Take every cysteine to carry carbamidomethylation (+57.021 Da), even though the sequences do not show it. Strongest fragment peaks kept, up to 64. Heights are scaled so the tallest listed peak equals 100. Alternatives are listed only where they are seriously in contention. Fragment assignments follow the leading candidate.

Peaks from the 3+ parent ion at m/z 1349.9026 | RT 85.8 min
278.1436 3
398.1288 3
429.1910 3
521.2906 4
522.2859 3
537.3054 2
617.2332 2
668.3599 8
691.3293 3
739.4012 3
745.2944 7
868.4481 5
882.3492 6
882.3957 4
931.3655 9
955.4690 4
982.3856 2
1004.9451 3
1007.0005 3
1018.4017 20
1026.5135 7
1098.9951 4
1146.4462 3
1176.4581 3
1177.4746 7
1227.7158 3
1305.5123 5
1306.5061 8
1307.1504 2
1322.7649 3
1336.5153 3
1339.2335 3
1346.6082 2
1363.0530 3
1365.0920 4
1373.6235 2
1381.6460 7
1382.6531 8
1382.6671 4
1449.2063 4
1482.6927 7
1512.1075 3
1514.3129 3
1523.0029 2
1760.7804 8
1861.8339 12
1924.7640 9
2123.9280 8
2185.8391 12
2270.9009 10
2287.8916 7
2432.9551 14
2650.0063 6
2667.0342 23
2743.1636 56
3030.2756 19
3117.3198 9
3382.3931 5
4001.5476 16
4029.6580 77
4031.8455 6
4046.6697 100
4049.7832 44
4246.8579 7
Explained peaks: y5 521.2906, y6 668.3599, y7 739.4012, y8 868.4481, y9 955.4690, y10 1026.5135, y13 1381.6460, y13++ 691.3293, y14 1482.6927, y16 1760.7804, y17 1861.8339, y18++ 1004.9451, y19 2123.9280, y24 2743.1636, y27 3030.2756, y28 3117.3198, b6 617.2332, b7 745.2944, b8 931.3655, b9 1018.4017, b11 1176.4581, b12 1305.5123, b17 1924.7640, b20 2287.8916, b23 2667.0342, b20-NH3 2270.9009, b21-H2O 2432.9551, b23-NH3 2650.0063, b12 isotope 1306.5061, y13 isotope 1382.6531
Rank 1: VCQDGGQWSGTEPQCYADFTYDTPEEASEAFSSSLK
Match confidence: 99%
PTMs: only the fixed ones
Chemical formula: C173H247N43O66S2
Bonds covered: 18 of 35
Neutral mass: 4046.686 Da

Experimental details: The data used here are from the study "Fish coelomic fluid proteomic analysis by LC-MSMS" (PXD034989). The sample was digested using trypsin. MS instrument: timsTOF Pro.